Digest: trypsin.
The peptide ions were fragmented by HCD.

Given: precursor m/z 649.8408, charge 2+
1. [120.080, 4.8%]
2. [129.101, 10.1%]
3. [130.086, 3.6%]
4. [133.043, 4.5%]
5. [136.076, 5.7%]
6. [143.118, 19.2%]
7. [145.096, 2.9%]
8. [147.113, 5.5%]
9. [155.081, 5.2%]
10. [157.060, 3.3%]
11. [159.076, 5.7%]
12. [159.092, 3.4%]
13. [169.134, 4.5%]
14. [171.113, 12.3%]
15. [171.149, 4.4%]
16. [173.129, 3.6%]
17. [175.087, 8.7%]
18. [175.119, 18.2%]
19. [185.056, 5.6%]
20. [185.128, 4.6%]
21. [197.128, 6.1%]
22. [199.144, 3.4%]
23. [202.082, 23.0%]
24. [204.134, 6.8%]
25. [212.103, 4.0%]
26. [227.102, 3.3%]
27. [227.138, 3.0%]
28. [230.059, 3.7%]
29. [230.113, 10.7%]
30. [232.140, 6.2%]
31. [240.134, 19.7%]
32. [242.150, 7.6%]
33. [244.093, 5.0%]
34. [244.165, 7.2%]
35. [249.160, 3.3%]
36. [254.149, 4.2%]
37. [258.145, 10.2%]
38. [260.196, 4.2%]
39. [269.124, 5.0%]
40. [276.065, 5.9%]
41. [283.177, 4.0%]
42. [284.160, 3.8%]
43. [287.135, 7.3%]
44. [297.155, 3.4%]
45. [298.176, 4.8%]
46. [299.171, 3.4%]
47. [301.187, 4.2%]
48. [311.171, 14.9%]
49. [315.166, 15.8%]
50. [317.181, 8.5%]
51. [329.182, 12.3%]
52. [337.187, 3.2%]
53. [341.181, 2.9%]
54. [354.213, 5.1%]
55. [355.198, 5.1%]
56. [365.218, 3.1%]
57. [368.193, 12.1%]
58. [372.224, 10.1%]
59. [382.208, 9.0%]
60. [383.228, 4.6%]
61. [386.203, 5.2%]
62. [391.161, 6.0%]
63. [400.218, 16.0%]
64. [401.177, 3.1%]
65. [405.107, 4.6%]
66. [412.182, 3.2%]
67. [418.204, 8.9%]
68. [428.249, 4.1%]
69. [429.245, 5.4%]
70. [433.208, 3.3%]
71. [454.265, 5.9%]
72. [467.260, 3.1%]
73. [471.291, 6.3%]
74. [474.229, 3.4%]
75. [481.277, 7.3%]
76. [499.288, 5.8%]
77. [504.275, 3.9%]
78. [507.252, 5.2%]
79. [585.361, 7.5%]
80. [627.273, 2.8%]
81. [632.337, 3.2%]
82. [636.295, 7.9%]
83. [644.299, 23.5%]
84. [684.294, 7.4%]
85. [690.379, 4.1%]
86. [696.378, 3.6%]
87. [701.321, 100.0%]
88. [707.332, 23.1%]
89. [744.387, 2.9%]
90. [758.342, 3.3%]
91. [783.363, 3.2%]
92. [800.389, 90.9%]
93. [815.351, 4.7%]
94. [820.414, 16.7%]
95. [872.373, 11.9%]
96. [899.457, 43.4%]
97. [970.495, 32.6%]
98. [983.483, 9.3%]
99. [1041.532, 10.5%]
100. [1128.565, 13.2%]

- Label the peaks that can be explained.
  701.321 y6+
800.389 y7+
899.457 y8+
970.495 y9+
644.299 y5+
240.134 b3-H2O+
143.118 a2+
175.119 y1+
400.218 b5+
311.171 b4-H2O+
1128.565 y11+
329.182 b4+
171.113 b2+
230.113 int. SAA
1041.532 y10+
258.145 b3+
372.224 a5+
382.208 b5-H2O+
418.204 y3+
242.150 int. AAV
684.294 y6-NH3+
481.277 b6-H2O+
471.291 a6+
499.288 b6+
159.076 int. SA
155.081 int. GP
244.093 int. QD
171.149 int. VV-CO
301.187 a4+
254.149 int. VGP
212.103 int. SAA-H2O
199.144 int. VV
227.102 int. PE
783.363 y7-NH3+
412.182 int. GPEQ
401.177 y3-NH3+
627.273 y5-NH3+

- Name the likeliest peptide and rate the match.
  1) GLSAAVVGPEQDR [99%]

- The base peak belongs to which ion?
  The ion at m/z 701.321 is y6+, corresponding to the last 6 residues (GPEQDR), charge 1+.